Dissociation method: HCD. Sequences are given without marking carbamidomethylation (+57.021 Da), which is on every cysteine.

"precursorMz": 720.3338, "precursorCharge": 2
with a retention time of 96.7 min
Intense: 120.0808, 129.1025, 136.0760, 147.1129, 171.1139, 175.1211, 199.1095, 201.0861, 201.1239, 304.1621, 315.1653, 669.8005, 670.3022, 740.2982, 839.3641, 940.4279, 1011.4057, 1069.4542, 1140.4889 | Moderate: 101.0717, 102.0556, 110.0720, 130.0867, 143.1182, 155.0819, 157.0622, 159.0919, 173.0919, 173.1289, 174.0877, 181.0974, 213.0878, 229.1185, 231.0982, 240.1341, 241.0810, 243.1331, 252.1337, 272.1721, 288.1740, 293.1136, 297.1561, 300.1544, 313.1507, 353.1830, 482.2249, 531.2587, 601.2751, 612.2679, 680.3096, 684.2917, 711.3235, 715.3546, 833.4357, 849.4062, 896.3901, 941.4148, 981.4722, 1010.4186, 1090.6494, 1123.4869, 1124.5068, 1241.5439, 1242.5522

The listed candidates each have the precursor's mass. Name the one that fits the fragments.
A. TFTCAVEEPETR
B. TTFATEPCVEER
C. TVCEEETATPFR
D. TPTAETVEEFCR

Answer: D, TPTAETVEEFCR. Matched fragment ions of the b and y series: 3 for A, 3 for B, 3 for C and 12 for D.

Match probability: 99%
Fragment ions:
ion	m/z
y1	175.1211
y3	482.2249
y5	740.2982
y6	839.3641
y7	940.4279
y8	1069.4542
y9	1140.4889
y10	1241.5439
y11^2	669.8005
b2	199.1095
b3	300.1544
b6	601.2751
y9-NH3	1123.4869
y10-H2O^2	612.2679
b2-H2O	181.0974
b4-H2O	353.1830
a2	171.1139
prec-H2O^2	711.3235
TA-H2O internal	155.0819
TA internal	173.0919
TV-CO internal	173.1289
AE internal	201.0861
TV internal	201.1239
ET-H2O internal	213.0878
VE internal	229.1185
ET internal	231.0982
Imm-E	102.0556
Imm-F	120.0808
y11^2+i	670.3022
y10+i	1242.5522